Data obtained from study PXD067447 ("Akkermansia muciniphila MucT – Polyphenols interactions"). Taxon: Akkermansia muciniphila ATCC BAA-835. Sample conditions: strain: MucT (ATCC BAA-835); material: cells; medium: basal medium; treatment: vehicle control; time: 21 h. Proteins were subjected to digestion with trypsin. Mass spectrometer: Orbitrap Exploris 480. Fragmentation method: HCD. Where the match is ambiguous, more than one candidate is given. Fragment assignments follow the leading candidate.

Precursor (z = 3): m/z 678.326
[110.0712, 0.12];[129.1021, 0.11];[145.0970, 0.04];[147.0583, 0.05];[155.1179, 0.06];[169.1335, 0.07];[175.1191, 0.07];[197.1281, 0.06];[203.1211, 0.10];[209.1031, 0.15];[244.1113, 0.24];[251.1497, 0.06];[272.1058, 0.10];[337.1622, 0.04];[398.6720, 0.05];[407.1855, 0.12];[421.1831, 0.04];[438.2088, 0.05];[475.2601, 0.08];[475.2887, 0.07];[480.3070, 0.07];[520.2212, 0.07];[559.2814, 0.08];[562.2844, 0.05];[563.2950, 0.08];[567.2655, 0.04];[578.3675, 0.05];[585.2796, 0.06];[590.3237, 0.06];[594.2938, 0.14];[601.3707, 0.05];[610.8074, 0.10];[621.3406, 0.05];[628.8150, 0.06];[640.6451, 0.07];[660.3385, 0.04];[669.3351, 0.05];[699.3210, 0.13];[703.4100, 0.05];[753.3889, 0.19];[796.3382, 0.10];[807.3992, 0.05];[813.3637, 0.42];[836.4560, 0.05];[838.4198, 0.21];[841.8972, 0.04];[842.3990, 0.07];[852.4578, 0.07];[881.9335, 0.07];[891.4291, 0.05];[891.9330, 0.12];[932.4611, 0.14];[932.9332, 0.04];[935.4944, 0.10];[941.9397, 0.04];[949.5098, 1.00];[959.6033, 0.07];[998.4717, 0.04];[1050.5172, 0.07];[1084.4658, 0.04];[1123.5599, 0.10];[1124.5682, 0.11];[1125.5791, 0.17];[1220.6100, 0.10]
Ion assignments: 175.1191 (y1 +R) | 590.3237 (y5) | 753.3889 (y6 +Y) | 852.4578 (y7 +V) | 949.5098 (y8 +P) | 475.2601 (y8^2) | 1123.5599 (y9 +C(pam)) | 562.2844 (y9^2) | 1220.6100 (y10 +P) | 610.8074 (y10^2) | 209.1031 (b2 +AH) | 337.1622 (b4 +GA) | 438.2088 (b5 +T) | 585.2796 (b6 +F) | 699.3210 (b7 +N) | 813.3637 (b8 +N) | 407.1855 (b8^2) | 1084.4658 (b10 +PC(pam)) | 567.2655 (b6-H2O) | 796.3382 (b8-NH3) | 398.6720 (b8-NH3^2) | 169.1335 (int(PV-CO)) | 197.1281 (int(PV)) | 244.1113 (int(PC(pam)-CO)) | 272.1058 (int(PC(pam))) | 110.0712 (imm(H)) | 1124.5682 (y9+i)
Possible identities: {"AHGATFNNPC(pam)PVYDAKTR": "90%"}
Modifications: propionamide on C10; Chemical formula: C88H133N27O27S; Monoisotopic mass: 2031.9585 Da; Intensity explained: 58%; Protein's organism: Akkermansia muciniphila; Stretches of unproven order: A1-H2, G3-A4, D14-T17